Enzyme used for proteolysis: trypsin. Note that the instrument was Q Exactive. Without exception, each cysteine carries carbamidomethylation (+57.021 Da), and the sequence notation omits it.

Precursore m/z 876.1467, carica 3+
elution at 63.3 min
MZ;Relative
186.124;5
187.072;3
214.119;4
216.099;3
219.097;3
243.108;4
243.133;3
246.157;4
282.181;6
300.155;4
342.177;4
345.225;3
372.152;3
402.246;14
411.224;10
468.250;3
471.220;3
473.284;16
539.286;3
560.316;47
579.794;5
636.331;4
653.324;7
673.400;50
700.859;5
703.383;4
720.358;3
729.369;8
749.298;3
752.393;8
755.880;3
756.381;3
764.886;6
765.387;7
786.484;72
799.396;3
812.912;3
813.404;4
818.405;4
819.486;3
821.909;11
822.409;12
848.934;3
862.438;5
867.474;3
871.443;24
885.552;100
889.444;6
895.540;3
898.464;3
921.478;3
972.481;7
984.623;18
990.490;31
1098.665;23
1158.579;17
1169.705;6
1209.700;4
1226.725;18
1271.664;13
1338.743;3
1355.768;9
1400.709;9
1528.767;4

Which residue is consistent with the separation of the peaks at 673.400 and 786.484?
Observed 113.084, residue mass 113.084, matched to leucine or isoleucine (L/I).

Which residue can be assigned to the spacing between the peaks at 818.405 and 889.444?
The interval measures 71.039 and matches alanine (A), residue mass 71.037.

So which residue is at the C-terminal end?
Arginine, symbol R.

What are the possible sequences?
IKGFAGEDATPALEGANVVLISAGVAR, probability 99%

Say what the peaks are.
- 885.55: y9
- 786.48: y8
- 673.40: y7
- 560.32: y6
- 990.49: b10
- 871.44: b18^2
- 1098.67: y11
- 984.62: y10
- 1226.73: y13
- 1158.58: b12
- 473.28: y5
- 402.25: y4
- 1271.66: b13
- 822.41: b17^2 M+1
- 821.91: b17^2
- 411.22: internal PALE
- 1400.71: b14
- 1355.77: y14
- 729.37: b15^2
- 765.39: b16^2 M+1
- 972.48: b10-18
- 282.18: b3-17
- 764.89: b16^2
- 1169.71: y12
- 889.44: b9
- 700.86: b14^2
- 862.44: b18-18^2
- 186.12: internal KG
- 579.79: b12^2
- 703.38: b7
- 1528.77: b16
- 300.16: internal LEG
- 342.18: internal GANV
- 818.41: b8
- 246.16: y2
- 243.11: internal GAN
- 636.33: b13^2
- 1209.70: y13-17
- 214.12: internal NV
- 372.15: internal EGAN
- 539.29: internal PALEGA
- 468.25: internal PALEG
- 720.36: b15-18^2
- 756.38: b16-17^2
- 755.88: b16-18^2
- 243.13: internal LE
- 1338.74: y14-17
- 345.23: y3
- 187.07: internal GE
- 216.10: internal SAG

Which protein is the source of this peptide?
Malate dehydrogenase (mdh, Q7MYW9), residues 55 to 81.

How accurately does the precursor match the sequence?
+2.2 ppm, based on a calculated m/z of 876.1448.

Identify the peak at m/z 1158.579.
mz=1158.579; ion=b12; description=the first 12 residues (IKGFAGEDATPA), charge 1+